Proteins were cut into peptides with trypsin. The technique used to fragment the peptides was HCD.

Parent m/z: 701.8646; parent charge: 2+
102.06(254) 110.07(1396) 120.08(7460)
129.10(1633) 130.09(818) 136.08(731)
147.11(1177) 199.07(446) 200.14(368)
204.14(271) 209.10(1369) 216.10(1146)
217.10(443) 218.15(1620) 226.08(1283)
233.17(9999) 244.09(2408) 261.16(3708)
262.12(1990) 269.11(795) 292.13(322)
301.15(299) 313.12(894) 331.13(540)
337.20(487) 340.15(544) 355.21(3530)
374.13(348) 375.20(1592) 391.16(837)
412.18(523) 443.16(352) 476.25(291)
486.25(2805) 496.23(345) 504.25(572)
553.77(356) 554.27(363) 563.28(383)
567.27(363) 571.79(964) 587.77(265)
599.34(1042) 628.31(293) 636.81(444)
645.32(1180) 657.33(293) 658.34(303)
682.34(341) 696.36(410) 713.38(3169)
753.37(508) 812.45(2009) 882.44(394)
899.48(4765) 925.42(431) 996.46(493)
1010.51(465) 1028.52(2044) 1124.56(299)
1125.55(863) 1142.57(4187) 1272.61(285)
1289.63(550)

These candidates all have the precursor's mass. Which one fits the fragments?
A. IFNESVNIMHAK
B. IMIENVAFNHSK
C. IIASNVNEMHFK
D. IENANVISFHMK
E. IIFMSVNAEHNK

Answer A: IFNESVNIMHAK.

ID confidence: almost certain, 99%
Matched peaks:
y1 147.11
y2 218.15
y3 355.21
y4 486.25
y5 599.34
y6 713.38
y7 812.45
y8 899.48
y9 1028.52
y10 1142.57
y10++ 571.79
y11 1289.63
y11++ 645.32
b2 261.16
b3 375.20
b4 504.25
y1-H2O 129.10
y1-NH3 130.09
y2-H2O 200.14
y3-H2O 337.20
y6-NH3 696.36
y9-H2O 1010.51
y10-H2O 1124.56
y10-NH3 1125.55
y10-NH3++ 563.28
y11-NH3 1272.61
y11-NH3++ 636.81
a2 233.17
a4 476.25
HA internal 209.10
NE-CO internal 216.10
NE-H2O internal 226.08
NE internal 244.09
FN internal 262.12
MH internal 269.11
SVN internal 301.15
NES-H2O internal 313.12
NES internal 331.13
MHA internal 340.15
FNE internal 391.16
NIMH internal 496.23
imm. E 102.06
imm. H 110.07
imm. F 120.08